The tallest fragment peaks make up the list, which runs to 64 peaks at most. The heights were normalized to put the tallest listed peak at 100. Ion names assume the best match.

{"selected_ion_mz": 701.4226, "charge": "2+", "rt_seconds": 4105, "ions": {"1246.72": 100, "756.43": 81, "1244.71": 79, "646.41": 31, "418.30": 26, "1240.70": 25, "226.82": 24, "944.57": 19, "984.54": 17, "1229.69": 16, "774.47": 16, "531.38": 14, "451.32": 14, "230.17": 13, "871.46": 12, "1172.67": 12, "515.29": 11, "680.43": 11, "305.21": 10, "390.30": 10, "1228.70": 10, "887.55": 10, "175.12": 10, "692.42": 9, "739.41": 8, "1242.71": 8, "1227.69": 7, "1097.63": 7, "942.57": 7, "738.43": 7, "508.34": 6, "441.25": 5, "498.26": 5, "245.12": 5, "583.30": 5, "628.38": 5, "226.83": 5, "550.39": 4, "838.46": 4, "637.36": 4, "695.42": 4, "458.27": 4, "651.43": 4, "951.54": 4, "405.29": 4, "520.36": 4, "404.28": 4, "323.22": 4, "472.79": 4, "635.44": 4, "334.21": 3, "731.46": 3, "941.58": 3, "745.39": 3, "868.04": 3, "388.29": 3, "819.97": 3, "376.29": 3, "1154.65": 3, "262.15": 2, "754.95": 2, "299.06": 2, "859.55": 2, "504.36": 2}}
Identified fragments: [(175.12, "y1"), (262.15, "y2"), (458.27, "y4"), (515.29, "y5"), (628.38, "y6"), (756.43, "y7"), (871.46, "y8"), (984.54, "y9"), (418.30, "b1"), (531.38, "b2"), (646.41, "b3"), (774.47, "b4"), (887.55, "b5"), (944.57, "b6"), (245.12, "y2-NH3"), (441.25, "y4-NH3"), (498.26, "y5-NH3"), (738.43, "y7-H2O"), (739.41, "y7-NH3"), (390.30, "a1"), (859.55, "a5"), (692.42, "parent-H2O²⁺"), (305.21, "whole tag")]
Best hit: [TMTpro]-LIDQLGPVSR [very strong, 99%]
Modified residues: a TMTpro tag on the N-terminus; Monoisotopic mass: 1400.8312 Da; Precursor error: -0.4 ppm; Explained intensity: 43%; Bonds covered: 8 of 9; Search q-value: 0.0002; Observed mass: 1400.831 Da

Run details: Peptides were produced with trypsin as the protease. The instrument used was Orbitrap Fusion Lumos.